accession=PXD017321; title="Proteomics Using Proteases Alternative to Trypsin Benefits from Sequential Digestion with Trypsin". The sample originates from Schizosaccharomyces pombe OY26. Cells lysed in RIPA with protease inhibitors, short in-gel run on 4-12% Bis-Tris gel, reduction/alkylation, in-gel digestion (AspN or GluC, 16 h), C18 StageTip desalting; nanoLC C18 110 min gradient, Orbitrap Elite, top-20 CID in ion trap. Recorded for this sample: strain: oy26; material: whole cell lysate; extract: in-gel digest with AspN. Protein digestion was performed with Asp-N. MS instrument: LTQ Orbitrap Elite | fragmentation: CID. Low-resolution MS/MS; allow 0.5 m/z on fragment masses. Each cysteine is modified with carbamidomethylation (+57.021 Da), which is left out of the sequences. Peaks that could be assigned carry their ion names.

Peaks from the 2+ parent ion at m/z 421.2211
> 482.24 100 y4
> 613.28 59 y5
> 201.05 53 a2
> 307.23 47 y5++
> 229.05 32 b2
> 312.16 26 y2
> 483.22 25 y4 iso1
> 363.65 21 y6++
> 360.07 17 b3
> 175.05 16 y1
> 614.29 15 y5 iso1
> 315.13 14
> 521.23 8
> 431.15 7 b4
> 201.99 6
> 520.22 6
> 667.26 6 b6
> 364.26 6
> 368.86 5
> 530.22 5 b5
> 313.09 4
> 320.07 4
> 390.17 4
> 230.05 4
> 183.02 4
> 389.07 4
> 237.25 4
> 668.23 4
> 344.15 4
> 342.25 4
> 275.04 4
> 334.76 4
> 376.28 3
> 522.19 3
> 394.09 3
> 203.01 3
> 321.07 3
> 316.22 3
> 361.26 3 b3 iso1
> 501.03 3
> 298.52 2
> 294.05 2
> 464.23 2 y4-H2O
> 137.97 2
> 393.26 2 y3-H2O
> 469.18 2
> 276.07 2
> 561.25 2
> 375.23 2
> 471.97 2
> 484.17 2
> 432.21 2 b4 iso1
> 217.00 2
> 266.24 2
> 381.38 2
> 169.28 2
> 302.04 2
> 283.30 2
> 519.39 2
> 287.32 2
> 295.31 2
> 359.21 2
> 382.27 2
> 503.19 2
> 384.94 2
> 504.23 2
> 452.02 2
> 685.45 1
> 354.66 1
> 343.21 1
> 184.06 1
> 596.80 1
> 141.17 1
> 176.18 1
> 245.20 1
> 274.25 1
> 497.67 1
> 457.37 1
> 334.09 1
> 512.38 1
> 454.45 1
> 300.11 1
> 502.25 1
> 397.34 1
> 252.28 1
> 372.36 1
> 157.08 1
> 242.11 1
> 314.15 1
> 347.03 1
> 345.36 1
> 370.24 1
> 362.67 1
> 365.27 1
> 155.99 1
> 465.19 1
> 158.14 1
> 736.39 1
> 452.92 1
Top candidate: DLMAVHR (confidence 0.99)
Modifications: none
Chemical formula: C35H60N12O10S
Precursor mass error: +0.0 ppm
Intensity explained: 69%
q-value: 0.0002
From protein: Carbamoyl phosphate synthase arginine-specific large chain, mitochondrial (arg4, O94313)
Protein positions: 955-961
Protein's organism: Schizosaccharomyces pombe